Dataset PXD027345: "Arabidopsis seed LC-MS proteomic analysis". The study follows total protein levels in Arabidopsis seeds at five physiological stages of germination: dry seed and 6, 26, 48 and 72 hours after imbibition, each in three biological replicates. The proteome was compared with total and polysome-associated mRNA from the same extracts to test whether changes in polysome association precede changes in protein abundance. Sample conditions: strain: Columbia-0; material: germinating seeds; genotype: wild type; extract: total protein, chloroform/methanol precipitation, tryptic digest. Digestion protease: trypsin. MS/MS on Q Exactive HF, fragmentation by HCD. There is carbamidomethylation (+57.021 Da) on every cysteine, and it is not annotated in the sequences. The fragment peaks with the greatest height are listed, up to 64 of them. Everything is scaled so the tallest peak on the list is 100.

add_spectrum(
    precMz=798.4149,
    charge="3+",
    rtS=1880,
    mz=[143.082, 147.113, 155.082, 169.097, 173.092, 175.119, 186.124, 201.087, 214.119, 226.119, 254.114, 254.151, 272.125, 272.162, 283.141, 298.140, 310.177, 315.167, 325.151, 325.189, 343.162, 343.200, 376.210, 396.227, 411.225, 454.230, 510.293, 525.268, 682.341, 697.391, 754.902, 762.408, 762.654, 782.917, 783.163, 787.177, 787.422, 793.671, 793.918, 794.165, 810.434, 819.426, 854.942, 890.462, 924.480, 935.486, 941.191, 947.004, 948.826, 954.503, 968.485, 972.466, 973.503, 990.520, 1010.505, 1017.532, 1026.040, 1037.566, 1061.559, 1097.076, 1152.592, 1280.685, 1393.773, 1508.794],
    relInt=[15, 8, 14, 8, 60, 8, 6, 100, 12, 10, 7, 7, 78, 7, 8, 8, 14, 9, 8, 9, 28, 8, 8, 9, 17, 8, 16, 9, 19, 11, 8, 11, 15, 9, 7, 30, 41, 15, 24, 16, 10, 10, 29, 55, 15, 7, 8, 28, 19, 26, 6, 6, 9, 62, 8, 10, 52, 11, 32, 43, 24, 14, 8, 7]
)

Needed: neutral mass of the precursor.
(m/z − 1.00728) × 3 = 2392.223 Da.

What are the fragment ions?
y1 = 147.113 | y2 = 310.177 | y3 = 411.225 | y4 = 510.293 | y6 = 682.341 | y7 = 810.434 | y8 = 924.480 | y9 = 1037.566 | y10 = 1152.592 | y11 = 1280.685 | y12 = 1393.773 | y12++ = 697.391 | y13 = 1508.794 | y13++ = 754.902 | y14++ = 819.426 | y15++ = 854.942 | y16++ = 890.462 | y17++ = 947.004 | y18++ = 990.520 | y19++ = 1026.040 | y20++ = 1061.559 | y21++ = 1097.076 | b2 = 201.087 | b3 = 272.125 | b4 = 343.162 | y8-NH3++ = 454.230 | y19-NH3++ = 1017.532 | b3-H2O = 254.114 | b4-H2O = 325.151 | a2 = 173.092 | a4 = 315.167 | internal AA = 143.082 | internal KG = 186.124 | internal AAA = 214.119 | internal ASL-H2O = 254.151 | internal ASL = 272.162 | internal AASL = 343.200

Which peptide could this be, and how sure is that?
AEAAASLAAEDLKDINKGDVTYK [99%]

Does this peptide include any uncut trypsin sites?
2, on the C-terminal side of K13 and K17.

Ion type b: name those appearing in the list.
b2, b3 and b4.

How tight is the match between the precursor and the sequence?
The error is +4.5 ppm, given a calculated m/z of 798.4113.